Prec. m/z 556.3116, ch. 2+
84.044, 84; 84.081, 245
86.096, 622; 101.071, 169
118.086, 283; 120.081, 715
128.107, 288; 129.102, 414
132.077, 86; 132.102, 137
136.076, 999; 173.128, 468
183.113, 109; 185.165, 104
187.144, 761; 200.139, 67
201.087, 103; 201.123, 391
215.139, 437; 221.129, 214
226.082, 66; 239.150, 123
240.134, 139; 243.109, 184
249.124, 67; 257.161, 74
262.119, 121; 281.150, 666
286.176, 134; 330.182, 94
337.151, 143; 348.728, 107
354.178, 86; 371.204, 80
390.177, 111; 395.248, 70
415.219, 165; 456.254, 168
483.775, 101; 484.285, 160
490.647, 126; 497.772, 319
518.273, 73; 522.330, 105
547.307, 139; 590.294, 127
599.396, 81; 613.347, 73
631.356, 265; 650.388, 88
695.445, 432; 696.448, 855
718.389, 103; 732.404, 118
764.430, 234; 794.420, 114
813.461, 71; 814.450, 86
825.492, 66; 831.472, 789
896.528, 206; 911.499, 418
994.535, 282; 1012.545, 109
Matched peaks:
m/z 118.086: y1+ +V
m/z 281.150: y2+ +Y
m/z 522.330: y4+ +KI
m/z 650.388: y5+ +Q
m/z 764.430: y6+ +N
m/z 911.499: y7+ +F
m/z 456.254: y7++
m/z 1012.545: y8+ +T
m/z 201.123: b2+ +VT
m/z 590.294: b5+ +FNQ
m/z 718.389: b6+ +K
m/z 831.472: b7+ +I
m/z 994.535: b8+ +Y
m/z 497.772: b8++
m/z 183.113: b2-H2O+
m/z 330.182: b3-H2O+
m/z 813.461: b7-H2O+
m/z 814.450: b7-NH3+
m/z 173.128: a2+
m/z 547.307: parent-H2O++
m/z 221.129: int TF-CO
m/z 243.109: int NQ
m/z 249.124: int TF
m/z 257.161: int QK
m/z 262.119: int FN
m/z 371.204: int NQK
m/z 390.177: int FNQ
m/z 484.285: int NQKI
m/z 518.273: int FNQK
m/z 84.044: immonium Q-NH3
m/z 84.081: immonium K-NH3
m/z 86.096: immonium L/I
m/z 101.071: immonium Q
m/z 120.081: immonium F
m/z 136.076: immonium Y
Match: VTFNQKIYV 99%
Monoisotopic mass: 1110.6073 Da | Share of listed intensity explained: 60% | Bond coverage: 8 of 8 | Protein match: KICSTOR complex protein ITFG2 (ITFG2, Q969R8) | Position in protein: 372-380 | Organism: Homo sapiens

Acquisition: Source organism: Homo sapiens. Sample conditions: run type: fraction series; strain: SK-N-MC expressing HLA-A*02:01; material: cells; health: Ewing sarcoma; treatment: interferon gamma; dose: 100 IU/mL; time: 24 h; extract: HLA class I peptides (bb7.2 immunoprecipitation); fraction: 10. Note that the peptides were measured with no protease digestion. Data were collected with HCD fragmentation on Orbitrap Fusion.